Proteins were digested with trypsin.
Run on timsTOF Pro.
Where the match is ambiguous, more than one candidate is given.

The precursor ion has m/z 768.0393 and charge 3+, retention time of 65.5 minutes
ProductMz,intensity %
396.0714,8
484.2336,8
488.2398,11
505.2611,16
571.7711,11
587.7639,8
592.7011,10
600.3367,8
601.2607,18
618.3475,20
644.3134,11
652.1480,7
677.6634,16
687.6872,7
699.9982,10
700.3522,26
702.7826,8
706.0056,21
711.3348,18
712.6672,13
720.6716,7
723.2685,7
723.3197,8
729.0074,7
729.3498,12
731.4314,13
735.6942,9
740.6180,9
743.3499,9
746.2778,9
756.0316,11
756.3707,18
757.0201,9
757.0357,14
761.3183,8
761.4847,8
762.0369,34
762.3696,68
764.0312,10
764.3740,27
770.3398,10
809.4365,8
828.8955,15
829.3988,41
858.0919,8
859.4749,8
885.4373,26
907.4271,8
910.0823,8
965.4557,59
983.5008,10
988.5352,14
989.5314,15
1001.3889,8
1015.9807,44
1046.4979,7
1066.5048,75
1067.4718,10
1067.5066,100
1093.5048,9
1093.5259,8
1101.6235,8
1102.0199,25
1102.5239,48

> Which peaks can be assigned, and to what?
* 505.2611 = y4+
* 618.3475 = y5+ +L
* 731.4314 = y6+ +L
* 859.4749 = y7+ +Q
* 988.5352 = y8+ +E
* 1101.6235 = y9+ +L
* 764.3740 = y12++ +EC[Carbamidomethyl]H
* 828.8955 = y13++ +E
* 885.4373 = y14++ +I
* 965.4557 = y15++ +C[Carbamidomethyl]
* 1015.9807 = y16++ +T
* 1066.5048 = y17++ +T
* 711.3348 = y17+++
* 1102.0199 = y18++ +A
* 601.2607 = b10++
* 488.2398 = y4-NH3+
* 600.3367 = y5-H2O+
* 1093.5048 = y18-NH3++
* 762.0369 = precursor-H2O+++
* 762.3696 = precursor-NH3+++
* 989.5314 = y8+ isotope
* 1102.5239 = y18++ isotope

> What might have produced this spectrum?
1) VATTC[Carbamidomethyl]IEEC[Carbamidomethyl]HLEQLLQETK (confidence 0.99)